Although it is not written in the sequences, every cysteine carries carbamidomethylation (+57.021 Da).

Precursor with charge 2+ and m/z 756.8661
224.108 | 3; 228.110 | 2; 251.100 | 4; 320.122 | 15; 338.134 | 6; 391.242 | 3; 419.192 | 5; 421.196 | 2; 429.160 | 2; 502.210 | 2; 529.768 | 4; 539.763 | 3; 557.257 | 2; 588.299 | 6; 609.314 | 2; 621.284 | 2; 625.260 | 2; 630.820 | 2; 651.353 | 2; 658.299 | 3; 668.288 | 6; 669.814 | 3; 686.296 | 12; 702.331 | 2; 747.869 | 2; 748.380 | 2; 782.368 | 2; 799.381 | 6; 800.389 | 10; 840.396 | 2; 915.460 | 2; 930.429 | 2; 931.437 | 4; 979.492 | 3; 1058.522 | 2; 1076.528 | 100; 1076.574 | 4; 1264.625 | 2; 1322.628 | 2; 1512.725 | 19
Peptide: SYSVPSDEKEIMK - 99%
Mods: none
Calculated monoisotopic mass: 1511.7178 Da
Intensity explained: 72%
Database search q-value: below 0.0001
Measured neutral mass: 1511.718 Da
Order taken from the database: S1-Y2, P5-S6, D7-E10, I11-K13
Labelled peaks:
391.242	y3
1076.528	y9
588.299	y10++
251.100	b2
338.134	b3
621.284	b6
1058.522	y9-H2O
529.768	y9-H2O++
320.122	b3-H2O
419.192	b4-H2O
747.869	p-H2O++
1512.725	p
429.160	internal PSDE
502.210	internal DEKE
557.257	internal PSDEK
686.296	internal PSDEKE

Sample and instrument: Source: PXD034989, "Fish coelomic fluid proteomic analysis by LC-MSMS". The protein sample was treated with trypsin for digestion. Mass spectrometer used: timsTOF Pro.